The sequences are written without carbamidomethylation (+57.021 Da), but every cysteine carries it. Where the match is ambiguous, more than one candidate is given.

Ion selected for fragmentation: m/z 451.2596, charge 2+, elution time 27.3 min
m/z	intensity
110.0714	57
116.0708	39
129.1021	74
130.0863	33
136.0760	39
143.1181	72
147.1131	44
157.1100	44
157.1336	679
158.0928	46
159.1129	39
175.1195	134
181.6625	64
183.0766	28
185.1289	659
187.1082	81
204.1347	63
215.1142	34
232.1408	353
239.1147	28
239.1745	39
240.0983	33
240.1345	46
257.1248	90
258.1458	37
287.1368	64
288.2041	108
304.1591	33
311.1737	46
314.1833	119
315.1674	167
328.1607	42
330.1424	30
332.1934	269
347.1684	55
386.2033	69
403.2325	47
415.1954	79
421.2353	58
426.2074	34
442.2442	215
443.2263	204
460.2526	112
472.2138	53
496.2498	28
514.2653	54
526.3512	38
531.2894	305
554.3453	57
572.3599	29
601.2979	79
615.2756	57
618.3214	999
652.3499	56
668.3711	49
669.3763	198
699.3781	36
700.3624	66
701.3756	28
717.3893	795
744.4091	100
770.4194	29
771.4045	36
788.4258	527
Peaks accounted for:
| m/z | ion |
|---|---|
| 129.1021 | y1-H2O |
| 130.0863 | y1-NH3 |
| 147.1131 | y1 |
| 157.1336 | a2 |
| 185.1289 | b2 |
| 187.1082 | y2-NH3 |
| 204.1347 | y2 |
| 240.1345 | internal-AVS-H2O |
| 257.1248 | internal-QQ |
| 258.1458 | internal-AVS |
| 287.1368 | internal-SAQ |
| 314.1833 | y3-H2O |
| 315.1674 | y3-NH3 |
| 328.1607 | internal-AQQ |
| 332.1934 | y3 |
| 386.2033 | y8-NH3++ |
| 415.1954 | internal-SAQQ |
| 442.2442 | y4-H2O |
| 443.2263 | y4-NH3 |
| 460.2526 | y4 |
| 514.2653 | y5-NH3 |
| 531.2894 | y5 |
| 601.2979 | y6-NH3 |
| 618.3214 | y6 |
| 699.3781 | y7-H2O |
| 700.3624 | y7-NH3 |
| 717.3893 | y7 |
| 770.4194 | y8-H2O |
| 771.4045 | y8-NH3 |
| 788.4258 | y8 |
Suggested sequence: IAVSAQQGK
Reliability: confident, 99%
Close rivals: none found
Mods: none; Formula: C38H68N12O13; Calculated mass: 900.5029 Da; Intensity explained: 74%; Backbone bonds with an ion: 8 of 8; Source protein: Catechol O-methyltransferase (Rv0187, O07431); Position in protein: 42-50; Order not shown by the fragments: none

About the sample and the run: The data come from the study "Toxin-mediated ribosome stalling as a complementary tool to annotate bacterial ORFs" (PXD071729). Species: Mycobacterium tuberculosis H37Rv. Peptides were produced with trypsin as the protease. MS/MS acquired on Orbitrap Eclipse.